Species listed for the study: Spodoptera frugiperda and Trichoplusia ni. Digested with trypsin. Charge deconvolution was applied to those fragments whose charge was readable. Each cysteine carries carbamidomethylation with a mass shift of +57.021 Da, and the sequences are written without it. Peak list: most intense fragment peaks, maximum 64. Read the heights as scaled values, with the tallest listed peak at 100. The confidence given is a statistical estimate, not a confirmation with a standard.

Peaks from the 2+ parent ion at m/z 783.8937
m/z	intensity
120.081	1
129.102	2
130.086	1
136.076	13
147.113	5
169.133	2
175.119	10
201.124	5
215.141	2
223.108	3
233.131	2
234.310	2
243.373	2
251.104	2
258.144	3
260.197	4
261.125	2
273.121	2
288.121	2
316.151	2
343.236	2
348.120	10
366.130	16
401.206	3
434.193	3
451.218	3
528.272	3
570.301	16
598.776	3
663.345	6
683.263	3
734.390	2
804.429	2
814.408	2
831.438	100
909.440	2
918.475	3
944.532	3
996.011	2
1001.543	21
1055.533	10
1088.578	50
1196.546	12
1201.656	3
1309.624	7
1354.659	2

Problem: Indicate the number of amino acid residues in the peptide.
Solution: It contains 14 residues.

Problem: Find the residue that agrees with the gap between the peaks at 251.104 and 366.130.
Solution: The observed gap, 115.026, agrees with the residue mass of aspartate (D), 115.027.

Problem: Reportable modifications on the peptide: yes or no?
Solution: No.

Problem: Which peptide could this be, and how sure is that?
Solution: YSDISGLPAPYIDR - secure

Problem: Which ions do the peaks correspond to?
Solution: 136.076 = immonium Y, 175.119 = y1, 201.124 = int IS, 223.108 = a2, 233.131 = int PY-CO, 251.104 = b2, 258.144 = int ISG, 261.125 = int PY, 273.121 = y2-NH3, 316.151 = int SDI, 348.120 = b3-H2O, 366.130 = b3, 663.345 = y5, 734.390 = y6, 814.408 = y7-NH3, 831.438 = y7, 944.532 = y8, 1001.543 = y9, 1088.578 = y10, 1201.656 = y11